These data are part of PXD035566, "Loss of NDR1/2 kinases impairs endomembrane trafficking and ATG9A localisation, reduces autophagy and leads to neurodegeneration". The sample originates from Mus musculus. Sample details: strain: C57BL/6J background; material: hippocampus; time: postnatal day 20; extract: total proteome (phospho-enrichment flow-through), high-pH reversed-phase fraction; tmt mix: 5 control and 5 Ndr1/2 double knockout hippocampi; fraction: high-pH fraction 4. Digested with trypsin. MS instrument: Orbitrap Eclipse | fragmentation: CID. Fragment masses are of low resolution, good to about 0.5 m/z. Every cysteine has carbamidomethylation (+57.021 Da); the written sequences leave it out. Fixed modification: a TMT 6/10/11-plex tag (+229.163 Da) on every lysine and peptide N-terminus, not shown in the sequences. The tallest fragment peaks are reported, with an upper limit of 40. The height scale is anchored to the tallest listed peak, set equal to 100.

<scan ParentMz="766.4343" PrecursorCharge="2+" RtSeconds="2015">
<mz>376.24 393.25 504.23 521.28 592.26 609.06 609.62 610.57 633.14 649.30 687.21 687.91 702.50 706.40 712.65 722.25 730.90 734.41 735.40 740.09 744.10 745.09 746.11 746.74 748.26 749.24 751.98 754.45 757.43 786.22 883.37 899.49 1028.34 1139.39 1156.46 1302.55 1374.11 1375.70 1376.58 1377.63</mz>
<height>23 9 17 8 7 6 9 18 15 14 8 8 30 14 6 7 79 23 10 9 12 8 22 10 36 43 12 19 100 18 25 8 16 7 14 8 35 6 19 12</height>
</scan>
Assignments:
  376.24 y1
  633.14 y3
  746.11 y4
  883.37 y5
  393.25 b1
  521.28 b2
  649.30 b3
  786.22 b4
  899.49 b5
  1028.34 b6
  1156.46 b7
  504.23 y2 or b2-NH3
  757.43 precursor-H2O 2+
Proposed sequence: YQQHLEQK (99%)
Mods: only the fixed ones
Chemical formula: C63[13C]8H112N16[15N]2O19
Monoisotopic mass: 1530.8560 Da
Error: -1.3 ppm
Explained intensity: 39%
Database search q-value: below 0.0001
Measured neutral mass: 1530.854 Da